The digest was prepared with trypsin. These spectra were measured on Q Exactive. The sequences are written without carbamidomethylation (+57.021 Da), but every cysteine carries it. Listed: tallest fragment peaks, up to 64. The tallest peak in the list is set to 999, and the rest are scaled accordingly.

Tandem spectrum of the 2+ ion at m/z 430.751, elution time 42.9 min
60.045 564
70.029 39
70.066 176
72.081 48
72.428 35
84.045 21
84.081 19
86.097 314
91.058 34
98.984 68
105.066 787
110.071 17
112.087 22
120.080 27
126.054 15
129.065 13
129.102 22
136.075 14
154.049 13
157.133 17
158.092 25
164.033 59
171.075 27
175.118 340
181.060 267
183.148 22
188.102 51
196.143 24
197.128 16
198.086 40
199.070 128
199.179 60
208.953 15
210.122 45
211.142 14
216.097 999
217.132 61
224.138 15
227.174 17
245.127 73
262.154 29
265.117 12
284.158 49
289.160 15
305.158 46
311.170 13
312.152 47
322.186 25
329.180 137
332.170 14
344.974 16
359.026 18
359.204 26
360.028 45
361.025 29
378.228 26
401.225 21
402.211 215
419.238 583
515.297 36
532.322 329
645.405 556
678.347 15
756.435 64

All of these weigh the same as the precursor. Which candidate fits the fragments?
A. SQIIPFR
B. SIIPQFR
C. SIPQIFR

SQIIPFR, candidate A. In terms of matched b and y ions, the counts are 7 for A, 2 for B and 2 for C.

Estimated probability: 0.99
What each peak is:
b2 216.097
y3 419.238
a1 60.045
y5 645.405
y1 175.118
y4 532.322
imm L/I 86.097
y3-NH3 402.211
imm P 70.066
b3 329.180
b2-NH3 199.070
PF internal 245.127
y6-NH3 756.435
PF-CO internal 217.132
II-CO internal 199.179
a2 188.102
b3-NH3 312.152
y2-NH3 305.158
b2-H2O 198.086
y4-NH3 515.297
imm F 120.080
y2 322.186
y1-NH3 158.092
imm R-NH3 112.087
IP-CO internal 183.148
y3-H2O 401.225
imm Q-NH3 84.045
II internal 227.174
IP internal 211.142
b3-H2O 311.170